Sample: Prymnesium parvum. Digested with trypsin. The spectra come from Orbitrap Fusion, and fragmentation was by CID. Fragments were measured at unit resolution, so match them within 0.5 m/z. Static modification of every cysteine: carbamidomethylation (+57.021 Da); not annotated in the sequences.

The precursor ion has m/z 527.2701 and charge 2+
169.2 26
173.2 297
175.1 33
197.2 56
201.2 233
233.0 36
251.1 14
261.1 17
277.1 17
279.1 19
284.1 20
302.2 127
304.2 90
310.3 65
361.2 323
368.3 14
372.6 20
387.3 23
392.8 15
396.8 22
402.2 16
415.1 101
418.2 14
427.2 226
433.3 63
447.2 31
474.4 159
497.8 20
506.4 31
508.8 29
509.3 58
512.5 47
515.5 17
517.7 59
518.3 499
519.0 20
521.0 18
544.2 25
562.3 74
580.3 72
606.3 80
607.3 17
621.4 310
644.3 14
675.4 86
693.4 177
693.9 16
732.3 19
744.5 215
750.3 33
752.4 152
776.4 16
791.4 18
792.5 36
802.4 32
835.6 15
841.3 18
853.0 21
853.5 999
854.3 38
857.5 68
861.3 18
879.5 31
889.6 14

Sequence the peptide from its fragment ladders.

Charge 2+ and m/z 527.2701 put the neutral mass of the precursor at 1052.526 Da.

y-ion ladder, read starting at the C-terminus, from H2O plus a proton (19.018):
y1 175.1: +156.1 = R
y2 304.2: +129.1 = E
y3 361.2: +57.0 = G
y4 474.4: +113.2 = L/I
y5 621.4: +147.0 = F
y6 752.4: +131.0 = M
y7 853.5: +101.1 = T
The gap from the last y ion to the whole peptide (MH+) is 200.0, which corresponds to a gap consistent with A + E, or L/I + S, or T + V

b ladder as read from the N-terminus, with a proton (1.007) as the base:
b2 201.2: +200.2 = a gap consistent with A + E, or L/I + S, or T + V
b3 302.2: +101.0 = T
b4 433.3: +131.1 = M
b5 580.3: +147.0 = F
b6 693.4: +113.1 = L/I
b7 750.3: +56.9 = G
b8 879.5: +129.2 = E
Gap from the last b ion to MH+ - H2O: 156.0 = R

Partial sequence: (200.2 Da)TMFLGER. Leu and Ile weigh the same, so both are written L.

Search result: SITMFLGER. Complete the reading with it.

200.2 = SI (calculated 200.116)
Whole peptide: calculated 1052.532 Da, measured 1052.526.

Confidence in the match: very high
Peak assignments:
mz,ion
173.2,a2
175.1,y1
201.2,b2
302.2,b3
304.2,y2
361.2,y3
415.1,b4-H2O
427.2,y7 2+
433.3,b4
474.4,y4
518.3,parent-H2O 2+
562.3,b5-H2O
580.3,b5
621.4,y5
675.4,b6-H2O
693.4,b6
750.3,b7
752.4,y6
853.5,y7
879.5,b8